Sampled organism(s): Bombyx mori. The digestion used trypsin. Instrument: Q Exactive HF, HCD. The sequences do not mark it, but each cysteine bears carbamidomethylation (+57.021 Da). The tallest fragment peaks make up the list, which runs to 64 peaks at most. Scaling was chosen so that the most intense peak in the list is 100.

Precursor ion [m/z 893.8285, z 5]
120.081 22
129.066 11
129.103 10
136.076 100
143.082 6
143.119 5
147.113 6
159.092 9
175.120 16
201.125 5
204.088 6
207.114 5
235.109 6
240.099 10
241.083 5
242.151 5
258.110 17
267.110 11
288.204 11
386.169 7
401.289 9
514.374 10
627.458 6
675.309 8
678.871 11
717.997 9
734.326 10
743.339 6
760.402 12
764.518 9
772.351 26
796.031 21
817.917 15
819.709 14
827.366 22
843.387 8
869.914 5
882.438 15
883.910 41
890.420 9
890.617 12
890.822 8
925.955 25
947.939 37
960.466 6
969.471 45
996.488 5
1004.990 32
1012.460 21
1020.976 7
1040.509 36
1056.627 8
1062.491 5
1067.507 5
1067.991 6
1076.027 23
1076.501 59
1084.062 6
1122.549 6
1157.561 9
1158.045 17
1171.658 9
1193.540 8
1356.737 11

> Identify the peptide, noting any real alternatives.
HEYLAESEELEHWIQEQYAAASSEDYGQDYEHLLILR
Reliability: 99%

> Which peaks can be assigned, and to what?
{"y1": 175.120, "y2": 288.204, "y3": 401.289, "y4": 514.374, "y5": 627.458, "y6": 764.518, "y8": 1056.627, "y9": 1171.658, "y11": 1356.737, "y11++": 678.871, "y12++": 760.402, "y13++": 817.917, "y14++": 882.438, "y15++": 925.955, "y16++": 969.471, "y17++": 1004.990, "y18++": 1040.509, "y19++": 1076.027, "y20++": 1157.561, "b2": 267.110, "b6": 743.339, "b12++": 734.326, "b13++": 827.366, "b14++": 883.910, "b15++": 947.939, "b16++": 1012.460, "b16+++": 675.309, "b17+++": 717.997, "b18+++": 772.351, "b19++": 1193.540, "b19+++": 796.031, "b20+++": 819.709, "b21+++": 843.387, "y16-H2O++": 960.466, "y19-NH3++": 1067.507, "precursor-NH3^5": 890.420, "int. AA": 143.082, "int. YA-CO": 207.114, "int. YA": 235.109, "int. QE-H2O": 240.099, "int. IQ": 242.151, "int. QE": 258.110, "int. QEQ": 386.169, "imm(Y)": 136.076, "imm(W)": 159.092, "precursor-NH3^5 isotope": 890.617, "precursor-NH3^5 2nd isotope": 890.822}